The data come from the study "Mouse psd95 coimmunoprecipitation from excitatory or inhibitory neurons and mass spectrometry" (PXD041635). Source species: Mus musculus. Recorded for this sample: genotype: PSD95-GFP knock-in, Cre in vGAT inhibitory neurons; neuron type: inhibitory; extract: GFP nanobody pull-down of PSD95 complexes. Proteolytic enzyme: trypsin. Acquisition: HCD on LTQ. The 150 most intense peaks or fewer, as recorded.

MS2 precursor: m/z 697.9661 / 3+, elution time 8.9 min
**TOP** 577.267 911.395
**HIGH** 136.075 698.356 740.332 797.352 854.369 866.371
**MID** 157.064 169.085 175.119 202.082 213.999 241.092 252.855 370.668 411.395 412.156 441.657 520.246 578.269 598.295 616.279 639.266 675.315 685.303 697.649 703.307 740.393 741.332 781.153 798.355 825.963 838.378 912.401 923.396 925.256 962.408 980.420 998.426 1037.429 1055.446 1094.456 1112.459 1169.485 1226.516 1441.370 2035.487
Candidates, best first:
1. GSRGGSGGSYGGGGSGGGYGGGSGSR (0.99)
Mods: none | Chemical formula: C80H122N32O35 | Calculated mass: 2090.8750 Da | Mass error: +0.7 ppm | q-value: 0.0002 | Protein: Keratin, type I cytoskeletal 9 (KRT9, P35527) | Neutral mass: 2090.876 Da
Fragment annotation: 175.119 is y1, 520.246 is y6, 577.267 is y7, 740.332 is y8, 370.668 is y8++, 797.352 is y9, 854.369 is y10, 911.395 is y11, 998.426 is y12, 1055.446 is y13, 1112.459 is y14, 1169.485 is y15, 1226.516 is y16, 616.279 is b8, 703.307 is b9, 866.371 is b10, 923.396 is b11, 980.420 is b12, 1037.429 is b13, 1094.456 is b14, 685.303 is b9-H2O, 962.408 is b12-H2O, 639.266 is b17-H2O++, 675.315 is a9, 838.378 is a10, 202.082 is GGS internal, 136.075 is Y immonium, 578.269 is y7 13C, 741.332 is y8 13C, 798.355 is y9 13C, 912.401 is y11 13C